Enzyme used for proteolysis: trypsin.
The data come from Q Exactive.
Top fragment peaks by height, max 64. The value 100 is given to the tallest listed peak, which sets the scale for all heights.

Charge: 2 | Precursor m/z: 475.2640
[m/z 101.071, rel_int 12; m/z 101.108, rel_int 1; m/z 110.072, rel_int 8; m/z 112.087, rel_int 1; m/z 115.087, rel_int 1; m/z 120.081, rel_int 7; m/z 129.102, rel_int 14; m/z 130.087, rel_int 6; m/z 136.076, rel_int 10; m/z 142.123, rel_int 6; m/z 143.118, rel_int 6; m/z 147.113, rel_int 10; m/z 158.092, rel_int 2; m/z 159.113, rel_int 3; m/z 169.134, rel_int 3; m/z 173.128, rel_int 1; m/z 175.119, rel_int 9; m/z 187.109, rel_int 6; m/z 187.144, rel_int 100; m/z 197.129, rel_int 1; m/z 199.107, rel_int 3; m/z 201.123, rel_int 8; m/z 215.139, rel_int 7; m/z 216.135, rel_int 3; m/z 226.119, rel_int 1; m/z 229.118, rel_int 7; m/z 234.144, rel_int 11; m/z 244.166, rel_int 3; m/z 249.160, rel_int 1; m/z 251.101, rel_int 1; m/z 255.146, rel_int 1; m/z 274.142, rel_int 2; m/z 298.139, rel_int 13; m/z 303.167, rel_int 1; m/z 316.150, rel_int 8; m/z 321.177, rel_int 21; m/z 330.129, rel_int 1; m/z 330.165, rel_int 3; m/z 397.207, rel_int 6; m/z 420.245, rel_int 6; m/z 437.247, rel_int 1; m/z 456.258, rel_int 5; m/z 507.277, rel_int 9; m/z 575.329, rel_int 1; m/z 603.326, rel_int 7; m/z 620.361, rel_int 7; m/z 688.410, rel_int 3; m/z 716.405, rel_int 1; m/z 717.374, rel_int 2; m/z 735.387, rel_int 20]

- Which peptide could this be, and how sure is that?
  * TIDLSVSSK - 99%

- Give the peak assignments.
  187.144 is a2, 321.177 is y3, 735.387 is y7, 129.102 is y1-H2O, 298.139 is internal DLS-H2O, 234.144 is y2, 147.113 is y1, 507.277 is y5, 201.123 is internal LS, 316.150 is internal DLS, 215.139 is b2, 229.118 is internal ID, 620.361 is y6, 130.087 is y1-NH3, 420.245 is y4, 187.109 is internal SV, 159.113 is internal SV-CO, 330.165 is b3, 216.135 is y2-H2O, 717.374 is y7-H2O, 274.142 is internal SVS, 303.167 is y3-H2O, 173.128 is internal LS-CO, 197.129 is b2-H2O, 101.108 is immonium K

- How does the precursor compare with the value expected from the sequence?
  The m/z calculates to 475.2637, so the error is +0.7 ppm.